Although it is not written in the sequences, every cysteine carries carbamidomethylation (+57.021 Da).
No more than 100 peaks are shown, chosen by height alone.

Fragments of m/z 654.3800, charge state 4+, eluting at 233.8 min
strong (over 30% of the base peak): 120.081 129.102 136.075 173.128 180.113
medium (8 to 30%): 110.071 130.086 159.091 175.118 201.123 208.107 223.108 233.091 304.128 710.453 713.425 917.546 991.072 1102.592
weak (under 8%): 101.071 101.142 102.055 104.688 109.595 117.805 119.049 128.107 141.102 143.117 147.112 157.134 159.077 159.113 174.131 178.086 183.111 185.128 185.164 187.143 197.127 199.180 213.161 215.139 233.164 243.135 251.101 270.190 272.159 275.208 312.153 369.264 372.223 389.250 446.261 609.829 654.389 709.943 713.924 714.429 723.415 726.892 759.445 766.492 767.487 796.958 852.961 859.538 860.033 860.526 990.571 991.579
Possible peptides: {"SLYSALFDWIVLRINHALLNKK": 0.90}
Modifications: none
Elemental formula: C124H196N32O30
Backbone bonds with an ion: 8 of 21
Protein match: Unconventional myosin-IXb (MYO9B, Q13459)
Residues: 484-505
Species: Homo sapiens
Observed mass: 2613.491 Da
Order not shown by the fragments: S1-L2, Y3-L6, F7-D8, V11-L19
Peak annotations: a2 (173.128) | imm Y (136.075) | imm F (120.081) | y1-H2O (129.102) | b2 (201.123) | imm H (110.071) | imm W (159.091) | int(YS-H2O) (233.091) | y16++ 13C (991.072) | int(YS-CO) (223.108) | y1-NH3 (130.086) | int(AL-CO) (157.134) | y12++ (709.943) | y1 (147.112) | int(AL) (185.128) | y16++ (990.571) | int(IV-CO) (185.164) | y13++ (766.492) | int(YS) (251.101) | y3 (389.250) | int(SA) (159.077) | y16++ 13C2 (991.579) | y14++ (859.538) | y2 (275.208) | b2-H2O (183.111) | y14++ 13C (860.033) | int(SAL) (272.159) | int(IV) (213.161) | y3-NH3 (372.223) | a2 13C (174.131) | int(LR) (270.190)

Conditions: Sampled organism(s): Homo sapiens. Sample conditions: material: primary fibroblasts; treatment: untreated control; extract: cytoplasmic fraction; method: LC-MS/MS data-dependent, Q Exactive, label-free. Enzymatic digestion was performed using trypsin. The fragmentation method was HCD.